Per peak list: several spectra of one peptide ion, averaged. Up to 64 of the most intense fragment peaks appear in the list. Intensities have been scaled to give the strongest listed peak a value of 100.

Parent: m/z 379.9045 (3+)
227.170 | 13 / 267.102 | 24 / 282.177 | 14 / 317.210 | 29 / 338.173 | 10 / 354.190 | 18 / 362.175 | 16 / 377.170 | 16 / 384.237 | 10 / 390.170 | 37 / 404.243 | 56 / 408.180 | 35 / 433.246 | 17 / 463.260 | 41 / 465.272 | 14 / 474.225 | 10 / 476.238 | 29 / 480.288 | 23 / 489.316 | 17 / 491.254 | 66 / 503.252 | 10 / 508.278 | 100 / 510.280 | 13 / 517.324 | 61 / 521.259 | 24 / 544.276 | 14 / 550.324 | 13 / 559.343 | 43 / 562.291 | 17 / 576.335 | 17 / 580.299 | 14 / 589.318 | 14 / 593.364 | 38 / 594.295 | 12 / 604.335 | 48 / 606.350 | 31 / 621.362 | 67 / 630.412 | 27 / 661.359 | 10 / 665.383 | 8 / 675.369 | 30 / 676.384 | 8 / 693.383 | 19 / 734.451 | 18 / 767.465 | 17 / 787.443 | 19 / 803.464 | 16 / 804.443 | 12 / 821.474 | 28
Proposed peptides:
1. KLEHLLSVAK (secure)
Mods: none
Intensity explained: 54%
Backbone bonds with an ion: 5 of 9
Annotated peaks: 508.278 b4 | 621.362 b5 | 491.254 b4-17 | 517.324 y5 | 404.243 y4 | 604.335 b5-17 | 593.364 a5 | 317.210 y3 | 821.474 b7 | 630.412 y6 | 267.102 int. EH | 480.288 a4 | 354.190 b3-17 | 734.451 b6 | 767.465 y7 | 803.464 b7-18 | 227.170 int. LL | 804.443 b7-17 | 384.237 y7(2+)

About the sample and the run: The sample comes from Zea mays. Fragmentation technique: CID.